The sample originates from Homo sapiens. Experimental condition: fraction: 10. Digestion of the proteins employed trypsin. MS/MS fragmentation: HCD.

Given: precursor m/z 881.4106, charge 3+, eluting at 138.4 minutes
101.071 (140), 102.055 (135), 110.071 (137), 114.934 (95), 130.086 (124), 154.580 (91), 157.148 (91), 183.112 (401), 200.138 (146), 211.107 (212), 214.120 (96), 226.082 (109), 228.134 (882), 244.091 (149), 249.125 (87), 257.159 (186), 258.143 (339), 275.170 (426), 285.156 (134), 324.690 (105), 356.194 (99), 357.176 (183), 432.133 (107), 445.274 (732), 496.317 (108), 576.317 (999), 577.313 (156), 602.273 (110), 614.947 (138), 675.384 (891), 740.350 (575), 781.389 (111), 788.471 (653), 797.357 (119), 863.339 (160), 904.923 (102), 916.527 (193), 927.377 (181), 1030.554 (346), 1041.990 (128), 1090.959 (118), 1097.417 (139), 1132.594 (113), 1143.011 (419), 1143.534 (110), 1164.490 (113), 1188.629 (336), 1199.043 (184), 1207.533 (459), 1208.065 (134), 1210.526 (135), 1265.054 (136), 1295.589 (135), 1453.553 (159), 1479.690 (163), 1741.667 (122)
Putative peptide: LNESDEQHQENEGTNQLVMGIQK isolated at M+1
Confidence: 90%
Other candidates: none in contention
Calculated mass: 2640.2086 Da; Organism: Homo sapiens; Precursor neutral mass: 2641.210 Da (M+1 peak); Order not fixed by the main ion series: L1-N2, S4-D5, E6-E12, G13-T14, G20-I21, Q22-K23
Peak identities: 275.170: y2 +QK; 445.274: y4 +GI; 576.317: y5 +M; 675.384: y6 +V; 788.471: y7 +L; 916.527: y8 +Q; 1030.554: y9 +N; 1188.629: y11 +GT; 1041.990: y18++; 1143.011: y20++ +SD; 1207.533: y21++ +E; 228.134: b2 +LN; 357.176: b3 +E; 863.339: b15++; 927.377: b16++ +Q; 130.086: y1-NH3; 257.159: y2-H2O; 258.143: y2-NH3; 904.923: y16-NH3++; 1199.043: y21-NH3++; 211.107: b2-NH3; 200.138: a2; 226.082: internal NE-H2O; 244.091: internal NE; 356.194: internal NQL; 101.071: imm Q; 102.055: imm E; 110.071: imm H